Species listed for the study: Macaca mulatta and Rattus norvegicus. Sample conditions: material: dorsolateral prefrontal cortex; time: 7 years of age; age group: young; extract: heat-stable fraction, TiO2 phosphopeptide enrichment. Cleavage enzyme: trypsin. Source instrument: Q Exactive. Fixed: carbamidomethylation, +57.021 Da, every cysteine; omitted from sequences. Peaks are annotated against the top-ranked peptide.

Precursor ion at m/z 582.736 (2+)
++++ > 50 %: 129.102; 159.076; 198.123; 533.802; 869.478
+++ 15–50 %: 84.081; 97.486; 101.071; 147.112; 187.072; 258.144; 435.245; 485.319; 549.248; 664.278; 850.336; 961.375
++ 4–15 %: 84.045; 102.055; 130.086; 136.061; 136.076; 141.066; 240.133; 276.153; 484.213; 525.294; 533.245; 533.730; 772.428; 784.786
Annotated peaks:
147.112 y1
276.153 y2
549.248 y5
664.278 y6
850.336 y8
187.072 b2
129.102 y1-H2O
130.086 y1-NH3
258.144 y2-H2O
961.375 y9-NH3
159.076 a2
84.045 imm. E-H2O
84.081 imm. K-NH3
101.071 imm. Q
102.055 imm. E
First choice: GEQGEDGSEEK (0.99)
Chemical formula: C44H69N13O24
Intensity explained: 55%
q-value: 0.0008
Residues whose order the peaks leave open: G1-E2, G4-E5, G7-E9